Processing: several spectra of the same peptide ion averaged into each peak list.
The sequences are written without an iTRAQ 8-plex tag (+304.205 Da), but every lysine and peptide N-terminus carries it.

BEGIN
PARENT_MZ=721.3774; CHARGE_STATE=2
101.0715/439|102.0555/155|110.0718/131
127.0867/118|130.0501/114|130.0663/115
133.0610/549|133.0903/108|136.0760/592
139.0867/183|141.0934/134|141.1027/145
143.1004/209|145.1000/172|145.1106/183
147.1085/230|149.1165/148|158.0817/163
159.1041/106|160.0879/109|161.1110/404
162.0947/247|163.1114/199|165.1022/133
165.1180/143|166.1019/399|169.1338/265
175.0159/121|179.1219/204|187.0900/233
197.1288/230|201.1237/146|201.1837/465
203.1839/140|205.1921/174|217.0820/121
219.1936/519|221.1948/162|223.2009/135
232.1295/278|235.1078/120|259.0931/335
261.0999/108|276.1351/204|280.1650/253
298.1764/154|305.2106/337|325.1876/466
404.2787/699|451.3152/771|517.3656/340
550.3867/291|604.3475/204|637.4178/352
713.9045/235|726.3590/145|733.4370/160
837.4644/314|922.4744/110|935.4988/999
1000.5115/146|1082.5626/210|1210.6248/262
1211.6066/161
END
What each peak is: 133.0610 is y1+, 232.1295 is y2+, 404.2787 is b1+, 517.3656 is b2+, 733.4370 is b4+, 935.4988 is b6+, 1082.5626 is b7+, 1210.6248 is b8+, 101.0715 is imm. Q, 102.0555 is imm. E, 305.2106 is intact tag
What it could be:
1) VLSESDFQVN, 0.99
Mods: only the fixed ones | Calculated monoisotopic mass: 1440.7403 Da | Cleavages seen: 7 of 9 | Organism: Escherichia coli

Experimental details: This one is from Escherichia coli. The method of fragmentation was HCD.